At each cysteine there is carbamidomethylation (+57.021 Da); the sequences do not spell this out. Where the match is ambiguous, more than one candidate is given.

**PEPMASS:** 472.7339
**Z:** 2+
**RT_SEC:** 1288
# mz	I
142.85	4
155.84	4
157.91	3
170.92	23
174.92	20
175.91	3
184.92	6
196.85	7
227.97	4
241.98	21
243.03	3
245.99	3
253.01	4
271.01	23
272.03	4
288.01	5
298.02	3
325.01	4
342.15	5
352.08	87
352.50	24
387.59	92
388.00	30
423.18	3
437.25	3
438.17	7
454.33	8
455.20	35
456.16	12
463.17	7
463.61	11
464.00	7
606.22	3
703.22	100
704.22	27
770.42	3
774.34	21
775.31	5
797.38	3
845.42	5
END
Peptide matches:
#1 VAAPGENMR: 0.99
Error: -1.4 ppm
Explained intensity: 67%
Measured neutral mass: 943.453 Da
Residues the ladder does not order: G5-M8
Peak assignments:
174.92 → y1
606.22 → y5
703.22 → y6
352.08 → y6++
774.34 → y7
387.59 → y7++
845.42 → y8
423.18 → y8++
170.92 → b2
241.98 → b3
770.42 → b8
157.91 → y1-NH3
288.01 → y2-H2O
463.61 → p-H2O++
704.22 → y6 iso1
775.31 → y7 iso1

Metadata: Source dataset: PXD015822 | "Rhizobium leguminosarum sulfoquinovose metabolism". Sample: Rhizobium cf. leguminosarum. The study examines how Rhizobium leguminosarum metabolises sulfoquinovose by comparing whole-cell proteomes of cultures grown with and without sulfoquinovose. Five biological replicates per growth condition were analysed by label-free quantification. The sample: material: whole cell lysate; treatment: sulfoquinovose. Proteolysis was carried out with trypsin. Instrument used: LTQ Orbitrap Elite. Fragmentation used: CID. Expect fragment mass errors of up to 0.5 m/z.